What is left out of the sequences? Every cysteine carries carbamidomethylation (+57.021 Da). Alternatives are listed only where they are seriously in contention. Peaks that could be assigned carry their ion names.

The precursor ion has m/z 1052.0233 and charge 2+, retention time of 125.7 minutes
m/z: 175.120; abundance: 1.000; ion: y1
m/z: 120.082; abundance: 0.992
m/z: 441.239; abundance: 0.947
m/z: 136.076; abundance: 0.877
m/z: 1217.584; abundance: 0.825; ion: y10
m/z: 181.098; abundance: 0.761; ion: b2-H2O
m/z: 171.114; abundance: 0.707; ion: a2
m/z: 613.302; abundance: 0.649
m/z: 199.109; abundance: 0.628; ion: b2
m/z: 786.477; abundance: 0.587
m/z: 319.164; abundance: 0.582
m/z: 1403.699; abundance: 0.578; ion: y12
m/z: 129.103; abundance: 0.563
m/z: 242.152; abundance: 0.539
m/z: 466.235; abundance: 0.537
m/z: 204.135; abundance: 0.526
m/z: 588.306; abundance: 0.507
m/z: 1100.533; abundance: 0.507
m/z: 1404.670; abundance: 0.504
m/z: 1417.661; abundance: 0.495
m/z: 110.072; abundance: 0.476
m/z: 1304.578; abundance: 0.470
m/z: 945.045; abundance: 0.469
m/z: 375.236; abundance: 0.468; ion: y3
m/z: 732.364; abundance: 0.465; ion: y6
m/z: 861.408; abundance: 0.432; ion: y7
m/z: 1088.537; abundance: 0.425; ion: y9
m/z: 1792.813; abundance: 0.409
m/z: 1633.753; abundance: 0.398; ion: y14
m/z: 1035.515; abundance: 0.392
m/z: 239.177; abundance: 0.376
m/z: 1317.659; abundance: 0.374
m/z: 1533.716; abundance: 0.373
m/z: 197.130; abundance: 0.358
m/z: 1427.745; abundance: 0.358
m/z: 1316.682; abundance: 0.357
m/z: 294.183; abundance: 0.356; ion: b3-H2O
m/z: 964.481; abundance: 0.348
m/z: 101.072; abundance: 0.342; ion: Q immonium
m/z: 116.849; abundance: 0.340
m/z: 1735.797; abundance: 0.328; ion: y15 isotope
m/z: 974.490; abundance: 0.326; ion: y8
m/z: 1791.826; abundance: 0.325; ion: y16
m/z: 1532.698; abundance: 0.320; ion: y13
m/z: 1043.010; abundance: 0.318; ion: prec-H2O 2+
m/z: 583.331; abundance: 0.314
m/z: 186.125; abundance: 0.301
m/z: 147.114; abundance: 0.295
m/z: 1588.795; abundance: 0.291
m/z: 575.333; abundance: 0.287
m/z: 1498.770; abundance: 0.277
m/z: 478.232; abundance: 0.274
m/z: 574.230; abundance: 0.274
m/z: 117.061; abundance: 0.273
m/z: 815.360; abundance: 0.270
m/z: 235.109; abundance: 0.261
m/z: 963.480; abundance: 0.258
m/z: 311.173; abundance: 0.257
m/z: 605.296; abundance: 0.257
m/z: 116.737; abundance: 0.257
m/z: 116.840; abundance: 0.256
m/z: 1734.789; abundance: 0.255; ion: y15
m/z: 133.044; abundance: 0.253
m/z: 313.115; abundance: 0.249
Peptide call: PTLGTTESVENLENQDSLR (confidence 0.99)
Modified residues: none; Chemical formula: C86H143N25O36; Monoisotopic mass: 2102.0128 Da; Share of listed intensity explained: 33%; Bond coverage: 13 of 18; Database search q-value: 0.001; Taxon: Candida albicans; Neutral mass: 2102.032 Da; Cleavage: one end was not made by the enzyme; Order not fixed by the main ion series: P1-T2, S8-V9, N14-D16, S17-L18

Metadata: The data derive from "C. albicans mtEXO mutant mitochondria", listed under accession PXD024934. The sample was taken from Candida albicans. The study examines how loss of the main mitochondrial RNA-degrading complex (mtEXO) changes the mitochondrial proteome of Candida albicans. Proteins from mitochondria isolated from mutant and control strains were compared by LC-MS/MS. The sample: material: isolated mitochondria; extract: FASP trypsin digest. Protein digestion was performed with trypsin. Fragmentation: HCD; instrument: LTQ Orbitrap Elite.